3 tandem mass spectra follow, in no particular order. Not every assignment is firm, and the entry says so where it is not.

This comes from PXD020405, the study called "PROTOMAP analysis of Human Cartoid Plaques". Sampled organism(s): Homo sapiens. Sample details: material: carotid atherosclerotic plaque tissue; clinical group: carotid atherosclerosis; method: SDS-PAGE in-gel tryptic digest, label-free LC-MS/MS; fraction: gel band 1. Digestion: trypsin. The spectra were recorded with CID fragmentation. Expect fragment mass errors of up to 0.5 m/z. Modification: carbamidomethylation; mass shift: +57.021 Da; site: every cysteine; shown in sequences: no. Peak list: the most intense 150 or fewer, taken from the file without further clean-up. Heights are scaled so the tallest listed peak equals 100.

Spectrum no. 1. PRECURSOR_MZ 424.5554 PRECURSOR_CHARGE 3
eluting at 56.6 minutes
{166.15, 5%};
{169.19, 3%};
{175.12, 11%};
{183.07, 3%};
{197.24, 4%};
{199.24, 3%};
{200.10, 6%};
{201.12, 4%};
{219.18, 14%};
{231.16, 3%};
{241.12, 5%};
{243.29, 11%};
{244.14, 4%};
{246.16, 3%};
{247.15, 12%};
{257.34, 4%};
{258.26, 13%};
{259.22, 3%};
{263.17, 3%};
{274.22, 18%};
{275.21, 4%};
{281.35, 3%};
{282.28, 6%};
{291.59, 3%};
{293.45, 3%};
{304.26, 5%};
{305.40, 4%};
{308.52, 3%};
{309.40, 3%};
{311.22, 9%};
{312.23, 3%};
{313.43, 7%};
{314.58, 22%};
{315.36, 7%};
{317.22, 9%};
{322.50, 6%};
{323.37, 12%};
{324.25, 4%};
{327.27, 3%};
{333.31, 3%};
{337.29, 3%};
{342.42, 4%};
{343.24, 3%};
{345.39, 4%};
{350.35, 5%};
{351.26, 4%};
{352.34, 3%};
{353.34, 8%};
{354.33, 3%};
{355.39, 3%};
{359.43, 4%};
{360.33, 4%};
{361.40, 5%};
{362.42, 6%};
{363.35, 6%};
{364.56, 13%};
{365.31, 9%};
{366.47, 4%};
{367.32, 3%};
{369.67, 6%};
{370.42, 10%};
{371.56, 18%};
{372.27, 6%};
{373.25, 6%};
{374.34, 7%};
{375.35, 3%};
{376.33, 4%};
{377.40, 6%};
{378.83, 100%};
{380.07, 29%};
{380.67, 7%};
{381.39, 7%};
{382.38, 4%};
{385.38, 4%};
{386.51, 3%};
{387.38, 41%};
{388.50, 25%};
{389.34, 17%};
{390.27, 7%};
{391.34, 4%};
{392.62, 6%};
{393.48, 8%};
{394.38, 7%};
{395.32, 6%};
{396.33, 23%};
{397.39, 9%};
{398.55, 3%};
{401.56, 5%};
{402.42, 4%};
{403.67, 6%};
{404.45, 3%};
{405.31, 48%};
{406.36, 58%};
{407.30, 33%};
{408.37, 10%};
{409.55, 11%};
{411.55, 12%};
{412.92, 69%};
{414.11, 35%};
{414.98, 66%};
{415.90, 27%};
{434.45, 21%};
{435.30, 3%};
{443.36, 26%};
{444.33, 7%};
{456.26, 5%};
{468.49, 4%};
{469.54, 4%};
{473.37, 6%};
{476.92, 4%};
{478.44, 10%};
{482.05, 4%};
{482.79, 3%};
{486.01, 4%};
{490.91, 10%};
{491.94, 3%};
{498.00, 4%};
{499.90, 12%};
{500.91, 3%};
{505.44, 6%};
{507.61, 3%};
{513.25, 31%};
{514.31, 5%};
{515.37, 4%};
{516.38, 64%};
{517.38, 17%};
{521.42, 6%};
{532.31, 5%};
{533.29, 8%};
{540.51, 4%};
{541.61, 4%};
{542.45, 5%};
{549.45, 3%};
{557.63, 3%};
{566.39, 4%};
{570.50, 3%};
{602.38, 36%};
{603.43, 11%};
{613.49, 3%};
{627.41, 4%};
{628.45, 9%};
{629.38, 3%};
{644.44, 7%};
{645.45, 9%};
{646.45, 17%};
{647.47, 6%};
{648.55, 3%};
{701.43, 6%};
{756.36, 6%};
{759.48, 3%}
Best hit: QEEQLQRQGR
How sure: 75%
Ions assigned: 175.12 y1+, 516.38 y4+, 443.36 y7++, 387.38 b3+, 628.45 b5+, 756.36 b6+, 378.83 b6++, 258.26 b2+ or b4++, 517.38 y4+ M+1, 629.38 b5+ M+1

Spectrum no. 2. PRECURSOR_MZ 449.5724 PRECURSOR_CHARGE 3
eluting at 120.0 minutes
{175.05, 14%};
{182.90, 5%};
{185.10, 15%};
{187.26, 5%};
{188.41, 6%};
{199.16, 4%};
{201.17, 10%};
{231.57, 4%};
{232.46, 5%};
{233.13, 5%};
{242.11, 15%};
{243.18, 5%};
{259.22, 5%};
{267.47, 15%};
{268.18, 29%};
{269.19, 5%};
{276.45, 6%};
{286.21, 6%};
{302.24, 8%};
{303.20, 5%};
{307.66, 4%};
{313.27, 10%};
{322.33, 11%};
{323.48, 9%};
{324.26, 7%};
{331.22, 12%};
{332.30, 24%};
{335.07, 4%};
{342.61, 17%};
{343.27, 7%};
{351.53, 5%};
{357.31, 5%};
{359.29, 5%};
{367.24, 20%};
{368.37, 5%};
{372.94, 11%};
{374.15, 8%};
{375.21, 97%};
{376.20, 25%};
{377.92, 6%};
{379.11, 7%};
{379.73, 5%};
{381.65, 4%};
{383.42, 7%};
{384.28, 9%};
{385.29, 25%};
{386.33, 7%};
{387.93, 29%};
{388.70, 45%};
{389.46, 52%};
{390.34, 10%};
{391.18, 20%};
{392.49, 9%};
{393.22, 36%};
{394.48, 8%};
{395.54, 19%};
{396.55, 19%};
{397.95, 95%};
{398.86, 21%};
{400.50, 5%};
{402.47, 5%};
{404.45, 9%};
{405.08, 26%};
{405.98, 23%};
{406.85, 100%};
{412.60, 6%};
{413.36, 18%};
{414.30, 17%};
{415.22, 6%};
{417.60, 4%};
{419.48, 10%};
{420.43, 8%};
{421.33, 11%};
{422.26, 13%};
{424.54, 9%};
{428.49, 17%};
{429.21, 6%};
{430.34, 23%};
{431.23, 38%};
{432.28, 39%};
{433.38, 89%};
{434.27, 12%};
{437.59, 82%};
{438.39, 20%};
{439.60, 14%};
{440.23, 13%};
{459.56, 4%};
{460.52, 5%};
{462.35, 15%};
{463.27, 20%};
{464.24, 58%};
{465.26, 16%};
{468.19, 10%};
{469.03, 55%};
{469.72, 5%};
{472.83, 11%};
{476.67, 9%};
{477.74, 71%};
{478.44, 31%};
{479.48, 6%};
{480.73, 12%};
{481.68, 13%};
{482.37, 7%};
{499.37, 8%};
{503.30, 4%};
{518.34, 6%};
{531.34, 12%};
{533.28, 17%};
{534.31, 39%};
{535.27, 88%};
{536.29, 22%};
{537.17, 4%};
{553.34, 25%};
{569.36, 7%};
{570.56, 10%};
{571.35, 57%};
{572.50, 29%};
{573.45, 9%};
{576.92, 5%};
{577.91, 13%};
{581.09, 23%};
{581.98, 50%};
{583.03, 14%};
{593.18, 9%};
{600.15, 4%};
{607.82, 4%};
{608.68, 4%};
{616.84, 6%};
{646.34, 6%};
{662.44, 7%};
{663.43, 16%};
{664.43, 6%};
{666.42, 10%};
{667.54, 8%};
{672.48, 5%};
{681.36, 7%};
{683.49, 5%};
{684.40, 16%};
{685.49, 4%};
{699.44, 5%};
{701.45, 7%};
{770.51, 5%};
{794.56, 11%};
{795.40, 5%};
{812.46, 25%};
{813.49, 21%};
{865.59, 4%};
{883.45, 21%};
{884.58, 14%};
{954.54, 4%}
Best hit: ERREIQAWMK
How sure: 85%
Modifications: none
Molecular formula: C58H95N19O16S
Protein: Ciliogenesis and planar polarity effector 1 (CPLANE1, Q9H799)
Ions assigned: 464.24 y3+, 535.27 y4+, 663.43 y5+, 332.30 y5++, 388.70 y6++, 531.34 y8++, 571.35 b4+, 684.40 b5+, 342.61 b5++, 812.46 b6+, 883.45 b7+, 553.34 b4-H2O+, 397.95 b6-H2O++, 433.38 b7-H2O++, 268.18 b2-H2O+ or y4++, 406.85 b6++ or y9+++, 465.26 y3+ M+1, 536.29 y4+ M+1, 572.50 b4+ M+1, 664.43 y5+ M+1, 685.49 b5+ M+1, 884.58 b7+ M+1

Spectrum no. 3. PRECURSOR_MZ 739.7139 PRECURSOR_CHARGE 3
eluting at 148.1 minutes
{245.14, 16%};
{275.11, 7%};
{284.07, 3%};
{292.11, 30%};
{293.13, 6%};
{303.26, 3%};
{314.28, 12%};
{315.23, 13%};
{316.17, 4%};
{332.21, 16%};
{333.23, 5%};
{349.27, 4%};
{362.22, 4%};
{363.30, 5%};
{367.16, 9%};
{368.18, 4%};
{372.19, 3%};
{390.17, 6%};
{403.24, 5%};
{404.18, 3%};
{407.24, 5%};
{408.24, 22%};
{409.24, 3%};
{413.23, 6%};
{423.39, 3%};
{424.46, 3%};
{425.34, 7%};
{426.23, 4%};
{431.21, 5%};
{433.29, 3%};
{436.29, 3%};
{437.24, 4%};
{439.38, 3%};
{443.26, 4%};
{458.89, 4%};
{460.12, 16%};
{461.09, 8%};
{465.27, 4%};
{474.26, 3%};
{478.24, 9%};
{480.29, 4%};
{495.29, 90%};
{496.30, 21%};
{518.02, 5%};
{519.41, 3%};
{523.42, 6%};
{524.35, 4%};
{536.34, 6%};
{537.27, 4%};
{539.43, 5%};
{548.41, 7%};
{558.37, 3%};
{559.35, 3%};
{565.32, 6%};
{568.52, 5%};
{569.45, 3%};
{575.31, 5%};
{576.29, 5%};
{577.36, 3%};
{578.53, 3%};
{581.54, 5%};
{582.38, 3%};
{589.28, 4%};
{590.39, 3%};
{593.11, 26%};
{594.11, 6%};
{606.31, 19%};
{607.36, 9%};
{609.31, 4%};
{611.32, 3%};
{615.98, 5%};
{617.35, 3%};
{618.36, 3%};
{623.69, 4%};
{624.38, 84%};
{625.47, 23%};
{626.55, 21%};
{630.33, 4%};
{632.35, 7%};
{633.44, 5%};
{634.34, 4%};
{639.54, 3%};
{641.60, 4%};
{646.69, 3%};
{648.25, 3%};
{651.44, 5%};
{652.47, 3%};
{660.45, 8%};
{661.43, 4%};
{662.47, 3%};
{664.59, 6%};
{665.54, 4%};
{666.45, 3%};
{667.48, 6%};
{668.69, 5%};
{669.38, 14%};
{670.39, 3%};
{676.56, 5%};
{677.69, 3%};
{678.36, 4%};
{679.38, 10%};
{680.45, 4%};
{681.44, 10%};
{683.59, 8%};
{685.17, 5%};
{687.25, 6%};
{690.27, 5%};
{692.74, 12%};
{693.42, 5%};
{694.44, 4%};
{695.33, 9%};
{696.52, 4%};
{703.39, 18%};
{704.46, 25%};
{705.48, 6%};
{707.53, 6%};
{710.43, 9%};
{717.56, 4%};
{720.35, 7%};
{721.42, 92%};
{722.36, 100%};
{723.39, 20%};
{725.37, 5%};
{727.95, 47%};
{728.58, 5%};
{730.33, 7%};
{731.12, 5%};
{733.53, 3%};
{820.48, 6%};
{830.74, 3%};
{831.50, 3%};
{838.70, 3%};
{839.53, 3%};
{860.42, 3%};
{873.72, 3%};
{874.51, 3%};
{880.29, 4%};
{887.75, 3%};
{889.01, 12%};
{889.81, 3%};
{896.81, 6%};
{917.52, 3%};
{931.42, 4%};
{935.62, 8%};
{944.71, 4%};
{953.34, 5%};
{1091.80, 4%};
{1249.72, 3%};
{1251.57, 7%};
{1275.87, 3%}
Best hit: unassigned